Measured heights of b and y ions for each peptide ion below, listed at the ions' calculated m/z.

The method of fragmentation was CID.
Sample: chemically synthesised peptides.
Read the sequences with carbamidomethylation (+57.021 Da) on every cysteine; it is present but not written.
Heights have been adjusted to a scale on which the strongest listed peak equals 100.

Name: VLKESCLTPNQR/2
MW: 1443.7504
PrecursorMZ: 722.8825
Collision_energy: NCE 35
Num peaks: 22
303.178 2 y2
341.255 4 b3
359.184 2 b6(2+)
417.220 2 y3
470.297 20 b4
488.237 1 y8(2+)
514.273 100 y4
557.329 5 b5
571.797 4 b10(2+)
615.321 48 y5
616.806 78 y10(2+)
635.827 1 b11(2+)
673.348 22 y11(2+)
728.405 9 y6
830.444 19 b7
888.436 23 y7
931.492 40 b8
975.468 57 y8
1104.510 49 y9
1142.587 2 b10
1232.605 8 y10
1270.646 3 b11

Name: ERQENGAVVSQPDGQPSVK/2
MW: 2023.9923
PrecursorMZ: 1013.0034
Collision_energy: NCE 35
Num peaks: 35
333.213 1 y3
414.210 1 b3
430.266 46 y4
478.246 1 y9(2+)
543.252 8 b4
599.794 2 b11(2+)
615.346 81 y6
656.349 1 y13(2+)
657.295 4 b5
714.317 2 b6
730.373 3 y7
785.354 9 b7
798.374 3 b15(2+)
827.426 64 y8
884.422 33 b8
939.951 4 b18(2+)
948.482 31 y18(2+)
955.484 11 y9
983.490 44 b9
1042.516 34 y10
1070.522 15 b10
1141.585 26 y11
1198.581 88 b11
1240.653 6 y12
1295.634 2 b12
1311.690 2 y13
1368.712 6 y14
1410.661 100 b13
1467.682 6 b14
1482.755 9 y15
1595.741 51 b15
1611.797 1 y16
1739.856 2 y17
1779.826 1 b17
1878.894 4 b18

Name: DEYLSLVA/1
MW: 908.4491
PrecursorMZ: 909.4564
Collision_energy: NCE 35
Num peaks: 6
408.140 2 b3
521.224 4 b4
608.256 3 b5
665.387 2 y6
721.340 34 b6
820.409 100 b7

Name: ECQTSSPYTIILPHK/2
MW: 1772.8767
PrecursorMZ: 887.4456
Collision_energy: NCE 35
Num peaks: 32
284.172 8 y2
381.224 52 y3
411.266 5 y7(2+)
418.139 5 b3
492.797 2 y8(2+)
494.309 40 y4
519.187 5 b4
541.324 18 y9(2+)
584.840 8 y10(2+)
606.219 25 b5
607.393 43 y5
628.356 15 y11(2+)
678.880 5 y12(2+)
693.251 10 b6
720.477 27 y6
742.909 18 y13(2+)
790.304 5 b7
814.393 32 b14(2+)
821.524 20 y7
822.924 35 y14(2+)
953.367 5 b8
984.588 8 y8
1054.415 5 b9
1081.641 100 y9
1167.499 8 b10
1168.672 48 y10
1255.704 27 y11
1280.583 18 b11
1356.752 25 y12
1393.667 27 b12
1484.811 8 y13
1627.778 15 b14

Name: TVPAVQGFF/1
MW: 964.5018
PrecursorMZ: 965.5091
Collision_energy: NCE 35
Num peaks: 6
498.235 7 y4
596.340 3 b6
597.303 3 y5
653.362 2 b7
765.393 100 y7
800.430 11 b8

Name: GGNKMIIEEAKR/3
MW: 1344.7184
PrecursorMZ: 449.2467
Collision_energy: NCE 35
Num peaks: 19
175.119 7 y1
187.629 4 y3(2+)
303.214 7 y2
316.672 7 y5(2+)
357.188 26 b4
373.214 30 y6(2+)
374.251 11 y3
422.223 4 b8(2+)
486.745 4 b9(2+)
488.229 11 b5
495.276 100 y8(2+)
503.294 19 y4
559.324 11 y9(2+)
601.313 22 b6
616.345 89 y10(2+)
632.336 22 y5
644.856 11 y11(2+)
714.397 7 b7
745.420 7 y6

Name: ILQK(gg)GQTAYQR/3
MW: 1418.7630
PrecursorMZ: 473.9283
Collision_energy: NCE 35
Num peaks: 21
175.119 1 y1
227.175 25 b2
269.143 1 y4(2+)
299.190 1 b4(2+)
303.178 3 y2
319.666 5 y5(2+)
327.700 2 b5(2+)
355.234 10 b3
383.696 6 y6(2+)
391.730 10 b6(2+)
412.206 8 y7(2+)
442.253 8 b7(2+)
466.241 23 y3
533.275 21 y8(2+)
537.278 19 y4
597.372 100 b4
638.326 16 y5
653.847 13 y10(2+)
654.393 10 b5
782.452 3 b6
823.406 2 y7

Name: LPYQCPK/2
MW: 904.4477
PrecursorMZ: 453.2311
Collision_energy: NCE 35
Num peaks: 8
211.144 4 b2
348.163 9 y5(2+)
374.207 1 b3
396.689 100 y6(2+)
404.196 3 y3
532.255 5 y4
695.318 22 y5
792.371 11 y6

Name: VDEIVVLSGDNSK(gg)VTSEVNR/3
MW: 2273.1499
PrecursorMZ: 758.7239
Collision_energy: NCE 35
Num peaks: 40
289.162 3 y2
302.656 1 y5(2+)
344.145 7 b3
353.180 1 y6(2+)
388.230 8 y3
402.714 1 y7(2+)
457.229 14 b4
517.273 12 y4
523.783 3 y8(2+)
556.298 21 b5
567.299 4 y9(2+)
604.305 26 y5
624.321 8 y10(2+)
655.366 20 b6
681.834 13 y11(2+)
705.353 43 y6
710.345 100 y12(2+)
735.875 13 b13(2+)
768.450 10 b7
785.410 10 b14(2+)
804.421 23 y7
810.403 33 y14(2+)
835.933 5 b15(2+)
855.482 11 b8
859.937 30 y15(2+)
879.449 3 b16(2+)
909.471 74 y16(2+)
912.504 3 b9
943.971 3 b17(2+)
966.013 15 y17(2+)
993.505 3 b18(2+)
1027.531 2 b10
1030.535 4 y18(2+)
1046.559 4 y8
1050.526 4 b19(2+)
1088.048 4 y19(2+)
1133.591 2 y9
1141.573 2 b11
1228.606 2 b12
1470.743 1 b13